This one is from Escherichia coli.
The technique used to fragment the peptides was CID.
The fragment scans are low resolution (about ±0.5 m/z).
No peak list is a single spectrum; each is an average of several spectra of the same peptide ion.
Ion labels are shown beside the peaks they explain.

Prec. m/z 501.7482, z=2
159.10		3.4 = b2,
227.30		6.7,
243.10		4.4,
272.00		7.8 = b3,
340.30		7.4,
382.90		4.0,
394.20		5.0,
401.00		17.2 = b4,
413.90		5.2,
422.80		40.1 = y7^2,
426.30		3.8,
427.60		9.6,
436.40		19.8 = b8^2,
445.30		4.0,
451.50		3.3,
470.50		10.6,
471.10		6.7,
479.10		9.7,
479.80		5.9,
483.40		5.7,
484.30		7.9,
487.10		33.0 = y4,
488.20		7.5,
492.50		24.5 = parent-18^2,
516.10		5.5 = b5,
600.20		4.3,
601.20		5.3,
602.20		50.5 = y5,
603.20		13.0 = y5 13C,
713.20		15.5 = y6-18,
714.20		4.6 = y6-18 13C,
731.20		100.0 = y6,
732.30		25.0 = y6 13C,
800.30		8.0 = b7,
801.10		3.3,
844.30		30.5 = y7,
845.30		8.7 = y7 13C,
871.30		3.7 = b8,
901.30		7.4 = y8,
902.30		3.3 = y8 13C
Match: TGLEDFHAL
Confidence: high
Share of listed intensity explained: 78% | Backbone bonds with an ion: 7 of 8